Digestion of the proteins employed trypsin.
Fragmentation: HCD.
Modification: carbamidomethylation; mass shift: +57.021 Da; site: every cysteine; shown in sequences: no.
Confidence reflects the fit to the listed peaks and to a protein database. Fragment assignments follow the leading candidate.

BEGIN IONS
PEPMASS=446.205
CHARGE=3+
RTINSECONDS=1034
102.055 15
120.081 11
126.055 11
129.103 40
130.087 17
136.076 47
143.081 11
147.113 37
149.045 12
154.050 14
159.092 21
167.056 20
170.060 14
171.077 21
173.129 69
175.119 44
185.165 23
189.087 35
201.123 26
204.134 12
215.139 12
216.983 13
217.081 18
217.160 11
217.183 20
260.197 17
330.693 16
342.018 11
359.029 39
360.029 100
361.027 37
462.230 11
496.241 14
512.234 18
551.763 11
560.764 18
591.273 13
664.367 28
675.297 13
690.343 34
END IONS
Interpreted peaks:
m/z 102.055: immonium E
m/z 175.119: y1
m/z 189.087: a2
m/z 217.081: b2
m/z 330.693: y5++
m/z 496.241: y8++
m/z 551.763: y9-H2O++
m/z 560.764: y9++
Matches: {"SEESEDSELRR": "fair"}
Precursor neutral mass: 1335.593 Da